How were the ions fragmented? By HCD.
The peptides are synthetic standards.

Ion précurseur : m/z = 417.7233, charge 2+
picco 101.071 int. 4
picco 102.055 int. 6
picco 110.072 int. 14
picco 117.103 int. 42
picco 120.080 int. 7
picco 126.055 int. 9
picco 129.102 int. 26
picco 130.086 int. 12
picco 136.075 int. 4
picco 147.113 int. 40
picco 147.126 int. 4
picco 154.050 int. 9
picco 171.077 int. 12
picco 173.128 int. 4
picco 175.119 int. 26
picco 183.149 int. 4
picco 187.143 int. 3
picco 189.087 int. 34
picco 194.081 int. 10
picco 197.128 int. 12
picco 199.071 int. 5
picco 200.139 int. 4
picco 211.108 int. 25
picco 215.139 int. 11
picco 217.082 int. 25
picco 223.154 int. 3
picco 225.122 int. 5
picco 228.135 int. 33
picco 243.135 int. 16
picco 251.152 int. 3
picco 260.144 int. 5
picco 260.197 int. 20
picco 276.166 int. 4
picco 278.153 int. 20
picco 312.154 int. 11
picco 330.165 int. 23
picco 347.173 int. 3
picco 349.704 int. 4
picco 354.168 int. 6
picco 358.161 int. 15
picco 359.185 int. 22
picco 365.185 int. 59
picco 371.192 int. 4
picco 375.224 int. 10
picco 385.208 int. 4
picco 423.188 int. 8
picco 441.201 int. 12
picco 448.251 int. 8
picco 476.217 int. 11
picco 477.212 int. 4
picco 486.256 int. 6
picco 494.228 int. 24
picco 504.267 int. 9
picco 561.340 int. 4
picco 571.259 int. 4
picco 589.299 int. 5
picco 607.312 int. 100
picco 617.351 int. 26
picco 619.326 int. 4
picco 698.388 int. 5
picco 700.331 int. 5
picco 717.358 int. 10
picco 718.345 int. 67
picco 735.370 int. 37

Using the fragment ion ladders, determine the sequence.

The precursor ion (m/z 417.7233, charge 2+) has a neutral mass of 833.432 Da.

Reading the y ions from the C-terminus, with water plus a proton (19.018) as the start:
y1 147.113: +128.095 = K
y2 278.153: +131.040 = M
y3 365.185: +87.032 = S
y4 494.228: +129.043 = E
y5 607.312: +113.084 = L/I
y6 735.370: +128.058 = Q
The whole peptide (MH+) lies 99.07 above the last y ion, matching V

VQLESMK, calculated mass 833.432 Da, is the peptide that was matched. Caveat: nothing in these steps tells L from I.

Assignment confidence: 0.99
Fragment ions: 101.07 -> Imm-Q; 102.06 -> Imm-E; 129.10 -> y1-H2O; 130.09 -> y1-NH3; 147.11 -> y1; 189.09 -> int ES-CO; 199.07 -> int ES-H2O; 200.14 -> a2; 211.11 -> b2-NH3; 215.14 -> int LE-CO; 217.08 -> int ES; 225.12 -> int LE-H2O; 228.14 -> b2; 243.14 -> int LE; 260.14 -> y2-H2O; 278.15 -> y2; 312.15 -> int LES-H2O; 330.17 -> int LES; 347.17 -> y3-H2O; 359.19 -> y6-H2O 2+; 365.19 -> y3; 371.19 -> int QLE; 476.22 -> y4-H2O; 494.23 -> y4; 589.30 -> y5-H2O; 607.31 -> y5; 717.36 -> y6-H2O; 718.35 -> y6-NH3; 735.37 -> y6